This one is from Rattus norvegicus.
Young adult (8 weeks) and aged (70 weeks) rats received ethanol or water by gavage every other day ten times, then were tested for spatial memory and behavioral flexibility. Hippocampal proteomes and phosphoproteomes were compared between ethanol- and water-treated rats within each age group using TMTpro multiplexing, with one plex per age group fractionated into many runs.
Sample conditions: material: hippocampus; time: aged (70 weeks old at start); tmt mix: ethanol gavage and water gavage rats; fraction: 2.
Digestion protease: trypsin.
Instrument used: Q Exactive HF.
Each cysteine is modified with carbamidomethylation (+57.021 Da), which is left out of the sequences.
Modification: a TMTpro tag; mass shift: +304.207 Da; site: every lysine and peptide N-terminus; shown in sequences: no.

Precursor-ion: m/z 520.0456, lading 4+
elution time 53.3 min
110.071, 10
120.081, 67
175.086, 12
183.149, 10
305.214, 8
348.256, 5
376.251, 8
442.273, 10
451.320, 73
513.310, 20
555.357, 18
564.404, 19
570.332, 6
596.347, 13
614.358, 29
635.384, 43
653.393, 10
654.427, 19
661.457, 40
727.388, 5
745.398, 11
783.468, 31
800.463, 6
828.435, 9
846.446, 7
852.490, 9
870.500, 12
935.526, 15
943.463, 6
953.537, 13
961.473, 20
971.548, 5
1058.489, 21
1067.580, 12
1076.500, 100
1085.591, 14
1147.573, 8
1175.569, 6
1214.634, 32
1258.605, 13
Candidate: HLVESTNEMAPLK, almost certain
Modifications: only the fixed ones
Theoretical neutral mass: 2076.1535 Da
Matched intensity: 42%
Neutral mass: 2076.153 Da
Order not fixed by the main ion series: M9-A10
Peak annotations: [(110.071, "immonium H"), (305.214, "intact tag"), (442.273, "b1"), (451.320, "y1"), (555.357, "b2"), (564.404, "y2"), (654.427, "b3"), (661.457, "y3"), (783.468, "b4"), (852.490, "b5-H2O"), (870.500, "b5"), (953.537, "b6-H2O"), (971.548, "b6"), (1067.580, "b7-H2O"), (1085.591, "b7"), (1214.634, "b8")]